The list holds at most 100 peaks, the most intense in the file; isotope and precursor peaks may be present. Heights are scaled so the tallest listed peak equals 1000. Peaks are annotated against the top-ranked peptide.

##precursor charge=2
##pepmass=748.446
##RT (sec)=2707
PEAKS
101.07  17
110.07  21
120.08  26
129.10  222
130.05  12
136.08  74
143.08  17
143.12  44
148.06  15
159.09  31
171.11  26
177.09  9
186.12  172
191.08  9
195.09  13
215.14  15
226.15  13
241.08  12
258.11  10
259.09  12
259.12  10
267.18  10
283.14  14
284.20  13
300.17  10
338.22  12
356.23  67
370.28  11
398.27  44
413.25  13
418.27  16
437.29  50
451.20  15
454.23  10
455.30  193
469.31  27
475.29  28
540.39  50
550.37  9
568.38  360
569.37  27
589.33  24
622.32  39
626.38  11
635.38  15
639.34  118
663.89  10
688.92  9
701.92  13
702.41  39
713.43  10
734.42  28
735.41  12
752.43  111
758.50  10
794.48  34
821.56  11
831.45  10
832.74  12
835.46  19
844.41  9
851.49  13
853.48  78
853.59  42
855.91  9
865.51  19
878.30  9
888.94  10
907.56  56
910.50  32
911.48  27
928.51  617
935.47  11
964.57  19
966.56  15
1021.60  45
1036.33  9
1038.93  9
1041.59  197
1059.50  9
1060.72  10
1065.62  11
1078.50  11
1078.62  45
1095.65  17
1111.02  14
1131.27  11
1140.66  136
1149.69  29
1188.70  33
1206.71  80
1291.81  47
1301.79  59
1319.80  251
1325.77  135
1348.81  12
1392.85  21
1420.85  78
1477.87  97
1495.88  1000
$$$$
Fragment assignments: 177.09 (y2), 418.27 (y4), 475.29 (y5), 589.33 (y6), 702.41 (y7), 831.45 (y8), 928.51 (y9), 1041.59 (y10), 1140.66 (y11), 1325.77 (y13), 171.11 (b2), 356.23 (b4), 455.30 (b5), 568.38 (b6), 794.48 (b8), 907.56 (b9), 1021.60 (b10), 1078.62 (b11), 1206.71 (b12), 1319.80 (b13), 1420.85 (b14), 910.50 (y9-H2O), 911.48 (y9-NH3), 338.22 (b4-H2O), 437.29 (b5-H2O), 550.37 (b6-H2O), 1188.70 (b12-H2O), 1301.79 (b13-H2O), 701.92 (b14-H2O^2+), 143.12 (a2), 540.39 (a6), 1291.81 (a13), 1392.85 (a14), 1495.88 (precursor), 186.12 (internal GK), 215.14 (internal LT), 300.17 (internal NGK), 398.27 (internal GKVI), 413.25 (internal LNGK), 454.23 (internal PELN), 639.34 (internal PELNGK)
Interpretation: AVGKVIPELNGKLTG, 0.99
Modified residues: none
Monoisotopic mass: 1494.8770 Da
Bond coverage: 12 of 14
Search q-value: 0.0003
Species: Bos taurus
Precursor neutral mass: 1494.877 Da
Stretches of unproven order: A1-V2, G3-K4

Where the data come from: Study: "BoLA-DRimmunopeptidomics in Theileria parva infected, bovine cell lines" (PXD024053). The sample is from Bos taurus. The peptides were not produced by a protease digestion step.